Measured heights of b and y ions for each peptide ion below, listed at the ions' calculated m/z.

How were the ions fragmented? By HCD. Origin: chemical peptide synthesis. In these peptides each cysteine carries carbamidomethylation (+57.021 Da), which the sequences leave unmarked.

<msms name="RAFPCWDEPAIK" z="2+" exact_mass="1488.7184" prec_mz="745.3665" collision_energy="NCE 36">
<masses>147.1128 228.1455 260.1969 331.2340 375.2139 428.2867 467.2054 531.7267 557.3293 580.2531 632.2973 818.3766 933.4036 1062.4462 1115.5190 1230.5360 1343.6201</masses>
<heights>41 4 29 8 30 35 4 2 6 2 25 11 100 87 2 47 8</heights>
<label>"y1" "b2" "y2" "y3" "b3" "y4" "b7²⁺" "b8²⁺" "y5" "b9²⁺" "b5" "b6" "b7" "b8" "y9" "b10" "b11"</label>
</msms>

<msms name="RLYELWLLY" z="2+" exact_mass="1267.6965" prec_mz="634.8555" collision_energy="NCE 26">
<masses>182.0812 295.1652 408.2493 431.2345 487.7766 544.3186 562.2984 594.3286 675.3824 861.4617 974.5458 1087.6299</masses>
<heights>19 30 2 18 21 4 2 1 16 52 100 27</heights>
<label>"y1" "y2" "y3" "b6²⁺" "b7²⁺" "b8²⁺" "b4" "y4" "b5" "b6" "b7" "b8"</label>
</msms>

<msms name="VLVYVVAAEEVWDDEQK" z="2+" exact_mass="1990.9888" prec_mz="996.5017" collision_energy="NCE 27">
<masses>213.1598 312.2282 475.2915 519.2409 574.3599 634.2679 744.4655 820.3472 919.4156 1048.4581 1177.5007 1248.5378 1319.5750 1418.6434 1517.7118 1680.7751</masses>
<heights>49 43 49 11 68 39 15 44 36 45 58 86 100 91 12 17</heights>
<label>"b2" "b3" "b4" "y4" "b5" "y5" "b7" "y6" "y7" "y8" "y9" "y10" "y11" "y12" "y13" "y14"</label>
</msms>

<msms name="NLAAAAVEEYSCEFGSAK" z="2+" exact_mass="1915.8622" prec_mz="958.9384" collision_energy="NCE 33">
<masses>147.1128 218.1499 228.1343 299.1714 305.1819 362.2034 370.2085 441.2456 509.2718 512.2827 611.3511 638.3144 740.3937 798.3451 869.4363 885.3771 1048.4404 1177.4830 1306.5256 1405.5940 1476.6311 1547.6682 1618.7053 1689.7424</masses>
<heights>7 6 100 88 10 28 46 33 39 30 10 16 3 22 1 43 37 31 58 36 30 17 11 4</heights>
<label>"y1" "y2" "b2" "b3" "y3" "y4" "b4" "b5" "y5" "b6" "b7" "y6" "b8" "y7" "b9" "y8" "y9" "y10" "y11" "y12" "y13" "y14" "y15" "y16"</label>
</msms>

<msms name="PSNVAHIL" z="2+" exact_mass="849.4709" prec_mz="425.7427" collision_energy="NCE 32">
<masses>132.1019 185.0921 245.1860 299.1350 303.6534 360.1954 382.2449 398.2034 453.2820 469.2405 552.3504 606.2994 666.3933 719.3835 753.4254</masses>
<heights>8 32 20 33 100 9 57 39 21 72 7 85 17 2 58</heights>
<label>"y1" "b2" "y2" "b3" "b6²⁺" "b7²⁺" "y3" "b4" "y4" "b5" "y5" "b6" "y6" "b7" "y7"</label>
</msms>

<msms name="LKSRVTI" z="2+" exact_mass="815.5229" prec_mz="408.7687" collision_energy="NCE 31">
<masses>132.1019 233.1496 242.1863 329.2183 343.2214 352.2267 485.3195 488.3191 575.3511 685.4355 703.4461</masses>
<heights>3 3 3 2 4 20 3 3 100 5 42</heights>
<label>"y1" "y2" "b2" "b3" "b6²⁺" "y6²⁺" "b4" "y4" "y5" "b6" "y6"</label>
</msms>